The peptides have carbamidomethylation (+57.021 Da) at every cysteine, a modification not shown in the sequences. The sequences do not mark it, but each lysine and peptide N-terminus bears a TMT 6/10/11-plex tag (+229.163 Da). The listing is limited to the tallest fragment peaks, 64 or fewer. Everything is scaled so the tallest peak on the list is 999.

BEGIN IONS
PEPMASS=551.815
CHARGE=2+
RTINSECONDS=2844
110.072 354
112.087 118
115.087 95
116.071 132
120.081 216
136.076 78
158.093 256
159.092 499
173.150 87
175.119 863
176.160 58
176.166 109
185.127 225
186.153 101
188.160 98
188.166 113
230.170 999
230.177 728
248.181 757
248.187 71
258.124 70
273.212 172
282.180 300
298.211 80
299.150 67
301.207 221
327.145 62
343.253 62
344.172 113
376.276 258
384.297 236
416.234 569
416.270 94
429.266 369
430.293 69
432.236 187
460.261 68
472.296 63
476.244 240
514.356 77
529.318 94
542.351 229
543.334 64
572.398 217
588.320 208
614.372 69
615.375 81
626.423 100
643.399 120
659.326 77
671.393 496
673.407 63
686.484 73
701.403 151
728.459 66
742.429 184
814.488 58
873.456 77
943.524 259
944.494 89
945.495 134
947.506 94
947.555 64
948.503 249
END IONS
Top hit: AQLEAWR
Confidence in the match: fairly high, 95%
Alternative assignments: none in contention
PTMs: only the fixed ones; Bonds covered: 6 of 6; Source protein: TRIO and F-actin-binding protein (TRIOBP, Q9H2D6); Protein positions: 2077-2083; Species: Homo sapiens; Observed mass: 1101.615 Da; Order not shown by the fragments: none
What each peak is: 112.087 (imm(R-NH3)), 158.093 (y1-NH3), 159.092 (imm(W)), 175.119 (y1), 230.170 (intact tag), 273.212 (a1), 301.207 (b1), 344.172 (y2-NH3), 429.266 (b2), 432.236 (y3), 514.356 (a3), 542.351 (b3), 643.399 (a4), 671.393 (b4), 742.429 (b5)

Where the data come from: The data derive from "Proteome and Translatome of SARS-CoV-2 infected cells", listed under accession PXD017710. Species of origin: Homo sapiens. Enzymatic digestion was performed using trypsin. Note that the data were acquired on Q Exactive HF with HCD fragmentation.